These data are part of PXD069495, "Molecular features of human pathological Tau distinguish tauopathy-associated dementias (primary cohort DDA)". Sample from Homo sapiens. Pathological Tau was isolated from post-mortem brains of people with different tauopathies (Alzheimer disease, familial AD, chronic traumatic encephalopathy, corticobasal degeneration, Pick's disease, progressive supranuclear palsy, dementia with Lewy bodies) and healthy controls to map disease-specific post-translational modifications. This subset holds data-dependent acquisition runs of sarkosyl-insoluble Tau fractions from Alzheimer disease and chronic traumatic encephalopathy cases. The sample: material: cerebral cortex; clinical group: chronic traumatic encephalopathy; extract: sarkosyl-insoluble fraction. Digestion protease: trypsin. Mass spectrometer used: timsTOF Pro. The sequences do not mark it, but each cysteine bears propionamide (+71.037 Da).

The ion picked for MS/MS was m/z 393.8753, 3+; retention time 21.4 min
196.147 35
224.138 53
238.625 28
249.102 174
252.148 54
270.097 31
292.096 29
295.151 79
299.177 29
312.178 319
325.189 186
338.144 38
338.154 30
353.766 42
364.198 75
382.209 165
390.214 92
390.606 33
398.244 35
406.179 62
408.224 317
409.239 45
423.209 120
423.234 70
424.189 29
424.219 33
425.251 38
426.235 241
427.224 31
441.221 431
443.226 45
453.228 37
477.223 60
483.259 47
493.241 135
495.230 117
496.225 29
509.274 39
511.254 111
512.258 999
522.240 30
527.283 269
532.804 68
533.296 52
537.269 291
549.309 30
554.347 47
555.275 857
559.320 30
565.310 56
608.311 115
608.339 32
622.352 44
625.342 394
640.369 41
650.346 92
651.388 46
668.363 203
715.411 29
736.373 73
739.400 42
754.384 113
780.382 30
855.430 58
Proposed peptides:
#1 QIT(-18.01)TELAEHR [80%]
#2 QITT(-18.01)ELAEHR [5%]
#3 other [15%]
The doubt is over which residue is modified.
Protein match: PH and SEC7 domain-containing protein 3 (PSD3, Q9NYI0)
Species: Homo sapiens
Measured neutral mass: 1178.604 Da
Assigned peaks, taking the likeliest candidate:
  224.138 b2-18
  295.151 y2-17
  312.178 y2
  325.189 b3
  338.144 int. AEH
  408.224 b4-18
  423.209 y3-18
  426.235 b4
  441.221 y3
  495.230 y4-17
  512.258 y4
  527.283 a5
  537.269 b5-18
  555.275 b5
  608.311 y5-17
  625.342 y5
  640.369 a6
  650.346 b6-18
  668.363 b6
  736.373 y6-18
  739.400 b7
  754.384 y6
  855.430 y7